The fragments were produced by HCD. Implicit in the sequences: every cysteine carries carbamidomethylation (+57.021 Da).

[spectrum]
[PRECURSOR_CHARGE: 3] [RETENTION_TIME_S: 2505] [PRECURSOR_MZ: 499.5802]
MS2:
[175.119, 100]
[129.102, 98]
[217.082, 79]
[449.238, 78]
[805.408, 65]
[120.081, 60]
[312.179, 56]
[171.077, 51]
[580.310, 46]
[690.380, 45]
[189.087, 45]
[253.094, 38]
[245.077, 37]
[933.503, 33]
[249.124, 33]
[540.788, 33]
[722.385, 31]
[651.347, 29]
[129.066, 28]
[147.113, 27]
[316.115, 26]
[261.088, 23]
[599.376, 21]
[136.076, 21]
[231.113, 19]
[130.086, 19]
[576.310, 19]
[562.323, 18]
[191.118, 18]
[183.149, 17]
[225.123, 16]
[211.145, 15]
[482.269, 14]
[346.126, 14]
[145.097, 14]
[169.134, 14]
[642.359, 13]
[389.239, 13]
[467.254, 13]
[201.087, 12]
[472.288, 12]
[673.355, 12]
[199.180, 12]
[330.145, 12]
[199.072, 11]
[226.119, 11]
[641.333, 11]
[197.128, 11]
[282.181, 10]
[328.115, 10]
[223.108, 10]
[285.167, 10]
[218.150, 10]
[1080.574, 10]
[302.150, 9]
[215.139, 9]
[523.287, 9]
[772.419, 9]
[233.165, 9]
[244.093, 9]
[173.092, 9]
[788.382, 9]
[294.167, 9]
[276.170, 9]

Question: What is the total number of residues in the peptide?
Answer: 12 residues in total.

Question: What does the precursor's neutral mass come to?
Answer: 1495.719 Da, the result of (m/z minus 1.00728) times 3.

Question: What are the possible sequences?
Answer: TDEAFKDQIHHR, probability 99%

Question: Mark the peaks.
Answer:
immonium F 120.081
int EA-CO 173.092
y1 175.119
a2 189.087
b2-H2O 199.072
int EA 201.087
b2 217.082
y3++ 225.123
int DQ 244.093
int DE 245.077
int FK 276.170
y2-H2O 294.167
y2 312.179
int DEA 316.115
b3-H2O 328.115
b3 346.126
y3 449.238
y7++ 467.254
y8++ 540.788
y4 562.323
y9++ 576.310
y5-NH3 673.355
y5 690.380
y6-NH3 788.382
y6 805.408
y7 933.503
y8 1080.574

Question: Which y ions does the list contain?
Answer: y1, y2, y3, y4, y5, y6, y7, y8 and y9.

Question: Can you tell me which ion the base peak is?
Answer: It is y1 at m/z 175.119: the last residue (R), charge 1+.

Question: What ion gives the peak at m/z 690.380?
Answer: What appears at m/z 690.380 is y5, namely the last 5 residues (QIHHR), charge 1+.